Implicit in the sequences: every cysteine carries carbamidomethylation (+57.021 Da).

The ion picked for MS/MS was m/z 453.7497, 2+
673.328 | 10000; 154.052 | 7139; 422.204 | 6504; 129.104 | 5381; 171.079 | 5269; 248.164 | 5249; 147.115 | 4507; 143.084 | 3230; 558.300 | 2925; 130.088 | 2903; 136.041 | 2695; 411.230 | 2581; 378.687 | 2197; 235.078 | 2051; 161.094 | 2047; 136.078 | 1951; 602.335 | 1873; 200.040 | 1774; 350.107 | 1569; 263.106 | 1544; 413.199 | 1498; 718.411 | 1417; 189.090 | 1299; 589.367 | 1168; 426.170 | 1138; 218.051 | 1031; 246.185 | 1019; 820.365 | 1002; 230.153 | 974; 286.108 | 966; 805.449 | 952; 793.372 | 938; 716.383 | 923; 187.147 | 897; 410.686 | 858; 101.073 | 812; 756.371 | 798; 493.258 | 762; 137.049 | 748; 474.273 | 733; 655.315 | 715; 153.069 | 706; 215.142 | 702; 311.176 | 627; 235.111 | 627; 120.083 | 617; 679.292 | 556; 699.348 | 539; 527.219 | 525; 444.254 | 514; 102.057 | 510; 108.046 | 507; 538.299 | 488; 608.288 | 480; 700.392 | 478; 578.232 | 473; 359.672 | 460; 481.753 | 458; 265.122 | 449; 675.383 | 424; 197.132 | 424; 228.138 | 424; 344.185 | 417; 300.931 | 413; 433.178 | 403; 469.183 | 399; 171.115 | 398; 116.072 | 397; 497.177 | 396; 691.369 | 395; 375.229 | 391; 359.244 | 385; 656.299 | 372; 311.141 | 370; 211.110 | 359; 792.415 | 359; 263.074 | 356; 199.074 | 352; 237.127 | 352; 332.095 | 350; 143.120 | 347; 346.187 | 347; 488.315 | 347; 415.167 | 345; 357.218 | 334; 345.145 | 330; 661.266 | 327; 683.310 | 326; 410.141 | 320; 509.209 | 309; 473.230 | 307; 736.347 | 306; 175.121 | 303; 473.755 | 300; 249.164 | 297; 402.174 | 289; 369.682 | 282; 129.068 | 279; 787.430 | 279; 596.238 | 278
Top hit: TSETIEVK (0.99)
Modified residues: none; Monoisotopic mass: 905.4706 Da; Precursor error: +15.7 ppm; Matched intensity: 24%; Bonds covered: 7 of 7; Source protein: Proline--tRNA ligase (proS, A0AAW9JR97); Protein positions: 546-553; Species: Carnobacterium maltaromaticum; Residues whose order the peaks leave open: none
Matched peaks:
ion	m/z
y1	147.115
y2	246.185
y3	375.229
y4	488.315
y5	589.367
y6	718.411
y7	805.449
b2	189.090
y1-18	129.104
y1-17	130.088
y3-18	357.218
y6-18	700.392
y7-18	787.430
b2-18	171.079
a2	161.094
immonium E	102.057

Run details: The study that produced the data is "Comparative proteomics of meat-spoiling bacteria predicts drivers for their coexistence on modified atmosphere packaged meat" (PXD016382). Protease: trypsin. The fragmentation method was HCD, and the measurements were made on Q Exactive HF-X.